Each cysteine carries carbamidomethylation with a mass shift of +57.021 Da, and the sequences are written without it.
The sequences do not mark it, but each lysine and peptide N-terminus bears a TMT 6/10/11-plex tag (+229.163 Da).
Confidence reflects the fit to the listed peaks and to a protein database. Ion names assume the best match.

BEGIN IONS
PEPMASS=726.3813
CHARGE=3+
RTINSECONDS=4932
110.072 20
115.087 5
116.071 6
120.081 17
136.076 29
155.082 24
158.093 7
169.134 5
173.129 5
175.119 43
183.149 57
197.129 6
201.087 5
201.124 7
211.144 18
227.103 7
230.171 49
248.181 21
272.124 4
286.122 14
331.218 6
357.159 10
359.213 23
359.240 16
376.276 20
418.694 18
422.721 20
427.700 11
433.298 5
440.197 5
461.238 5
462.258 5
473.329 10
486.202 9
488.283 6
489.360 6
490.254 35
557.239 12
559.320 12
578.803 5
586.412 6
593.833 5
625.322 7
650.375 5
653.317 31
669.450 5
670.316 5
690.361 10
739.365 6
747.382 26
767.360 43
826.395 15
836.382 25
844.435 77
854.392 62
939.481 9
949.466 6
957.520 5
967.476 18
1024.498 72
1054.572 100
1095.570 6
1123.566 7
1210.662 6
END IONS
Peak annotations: 175.119 (y1) | 359.240 (y3) | 488.283 (y4) | 559.320 (y5) | 690.361 (y6) | 747.382 (y7) | 844.435 (y8) | 422.721 (y8(2+)) | 957.520 (y9) | 1054.572 (y10) | 1210.662 (y12) | 359.213 (b1) | 490.254 (b2) | 653.317 (b3) | 767.360 (b4) | 854.392 (b5) | 967.476 (b6) | 1024.498 (b7) | 1123.566 (b8) | 158.093 (y1-NH3) | 836.382 (b5-H2O) | 949.466 (b6-H2O) | 331.218 (a1) | 462.258 (a2) | 625.322 (a3) | 739.365 (a4) | 826.395 (a5) | 939.481 (a6) | 1095.570 (a8) | 155.082 (internal PG) | 169.134 (internal VP-CO) | 173.129 (internal SL-CO) | 183.149 (internal PL-CO) | 197.129 (internal VP) | 201.087 (internal AE) | 201.124 (internal SL) | 211.144 (internal PL) | 272.124 (internal AEA) | 286.122 (internal PGM) | 357.159 (internal PGMA) | 486.202 (internal PGMAE) | 557.239 (internal PGMAEA) | 136.076 (immonium Y) | 230.171 (cleaved tag)
Call: EMYNSLGVPLPGMAEAIR (99%)
Modifications: only the fixed ones | Elemental formula: C93[13C]4H158N23[15N]O28S2 | Calculated mass: 2176.1223 Da | Intensity explained: 84% | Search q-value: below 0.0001 | Observed mass: 2176.122 Da | Residues the ladder does not order: A16-I17

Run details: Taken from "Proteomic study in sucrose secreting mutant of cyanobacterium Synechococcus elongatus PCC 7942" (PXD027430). The sample material stems from Synechococcus elongatus PCC 7942 = FACHB-805. Sample conditions: strain: PCC 7942. Digestion of the proteins employed trypsin. Mass spectrometer: Q Exactive HF.